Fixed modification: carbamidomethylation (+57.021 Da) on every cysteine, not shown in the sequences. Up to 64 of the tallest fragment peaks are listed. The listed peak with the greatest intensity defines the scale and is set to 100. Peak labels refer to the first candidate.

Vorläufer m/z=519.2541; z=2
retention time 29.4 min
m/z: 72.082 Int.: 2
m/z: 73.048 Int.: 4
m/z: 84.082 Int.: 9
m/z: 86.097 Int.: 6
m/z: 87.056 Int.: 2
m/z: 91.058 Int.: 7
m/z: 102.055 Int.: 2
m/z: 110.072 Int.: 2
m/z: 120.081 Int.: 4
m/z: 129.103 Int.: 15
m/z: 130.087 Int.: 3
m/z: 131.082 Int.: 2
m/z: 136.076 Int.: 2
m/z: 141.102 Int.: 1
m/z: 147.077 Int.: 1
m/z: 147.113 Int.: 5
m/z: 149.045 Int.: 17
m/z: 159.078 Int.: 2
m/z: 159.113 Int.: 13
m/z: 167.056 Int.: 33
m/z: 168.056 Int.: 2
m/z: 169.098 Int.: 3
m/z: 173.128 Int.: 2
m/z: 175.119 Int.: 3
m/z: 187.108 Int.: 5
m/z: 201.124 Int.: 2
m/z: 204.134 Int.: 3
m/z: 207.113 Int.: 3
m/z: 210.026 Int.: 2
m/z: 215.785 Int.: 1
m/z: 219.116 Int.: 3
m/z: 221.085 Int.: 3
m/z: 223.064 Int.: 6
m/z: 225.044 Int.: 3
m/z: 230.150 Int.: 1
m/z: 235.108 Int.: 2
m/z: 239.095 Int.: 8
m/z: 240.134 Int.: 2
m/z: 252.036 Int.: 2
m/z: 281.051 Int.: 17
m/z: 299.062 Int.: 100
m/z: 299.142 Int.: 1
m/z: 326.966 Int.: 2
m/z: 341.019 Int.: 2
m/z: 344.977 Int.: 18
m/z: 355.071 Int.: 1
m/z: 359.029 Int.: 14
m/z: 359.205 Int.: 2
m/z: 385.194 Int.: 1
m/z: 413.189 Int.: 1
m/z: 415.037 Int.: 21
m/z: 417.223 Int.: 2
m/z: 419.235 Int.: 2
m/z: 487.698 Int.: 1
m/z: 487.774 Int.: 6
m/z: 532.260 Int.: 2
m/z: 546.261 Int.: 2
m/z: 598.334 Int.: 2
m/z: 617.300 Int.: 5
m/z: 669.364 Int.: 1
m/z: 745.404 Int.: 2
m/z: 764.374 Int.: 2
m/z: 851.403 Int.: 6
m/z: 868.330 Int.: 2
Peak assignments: 159.113 (a2); 851.403 (y8); 617.300 (y6); 187.108 (b2); 120.081 (immonium F); 175.119 (y1); 169.098 (b2-H2O); 72.082 (immonium V); 417.223 (y4); 546.261 (y5); 764.374 (y7); 102.055 (immonium E)
Matches: {"SVSFAEGGQR": 0.90}
Mods: none
Calculated mass: 1036.4938 Da
Bonds covered: 6 of 9
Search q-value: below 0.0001
Protein: Serine-threonine kinase receptor-associated protein (EIF3i, D8LIC2)
Taxon: Ectocarpus siliculosus
Order not fixed by the main ion series: S1-V2, G7-Q9

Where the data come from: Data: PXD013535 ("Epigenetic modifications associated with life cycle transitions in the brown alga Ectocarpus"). The sample was sourced from Ectocarpus siliculosus. The sample: strain: Ec32; material: histones from isolated nuclei; extract: acid-extracted histones, SDS-PAGE gel band, protease digest. Enzyme: trypsin. Fragment spectra were generated by HCD and measured on Q Exactive HF-X.